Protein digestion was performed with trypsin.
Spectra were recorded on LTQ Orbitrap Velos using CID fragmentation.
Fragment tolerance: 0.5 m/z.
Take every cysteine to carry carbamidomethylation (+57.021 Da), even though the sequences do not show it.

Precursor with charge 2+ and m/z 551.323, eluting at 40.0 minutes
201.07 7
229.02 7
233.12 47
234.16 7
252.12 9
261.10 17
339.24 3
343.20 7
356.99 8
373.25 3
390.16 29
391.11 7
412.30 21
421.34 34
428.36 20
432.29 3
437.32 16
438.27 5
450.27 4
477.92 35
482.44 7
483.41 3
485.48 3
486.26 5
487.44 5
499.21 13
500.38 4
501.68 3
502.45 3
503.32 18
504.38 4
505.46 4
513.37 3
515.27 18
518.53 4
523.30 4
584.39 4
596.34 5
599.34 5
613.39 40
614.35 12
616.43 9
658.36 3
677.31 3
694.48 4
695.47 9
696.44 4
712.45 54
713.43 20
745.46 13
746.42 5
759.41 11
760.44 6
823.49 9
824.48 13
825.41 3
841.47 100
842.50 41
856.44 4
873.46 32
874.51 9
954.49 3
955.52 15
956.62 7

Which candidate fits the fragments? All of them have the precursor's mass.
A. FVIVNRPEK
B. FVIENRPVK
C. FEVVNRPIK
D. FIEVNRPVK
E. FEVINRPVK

D (FIEVNRPVK).

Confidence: near certain, 99%
Fragment matches: [(233.12, "a2"), (261.10, "b2"), (343.20, "y3"), (356.99, "y6++"), (390.16, "b3"), (391.11, "b3 isotope"), (412.30, "y7-H2O++"), (421.34, "y7++"), (477.92, "y8++"), (499.21, "y4"), (500.38, "y4 isotope"), (596.34, "y5-NH3"), (613.39, "y5"), (614.35, "y5 isotope"), (695.47, "y6-NH3"), (696.44, "y6-NH3 isotope"), (712.45, "y6"), (713.43, "y6 isotope"), (759.41, "b6"), (760.44, "b6 isotope"), (823.49, "y7-H2O"), (824.48, "y7-NH3"), (825.41, "y7-NH3 isotope"), (841.47, "y7"), (842.50, "y7 isotope"), (856.44, "b7"), (954.49, "y8"), (955.52, "b8"), (956.62, "b8 isotope")]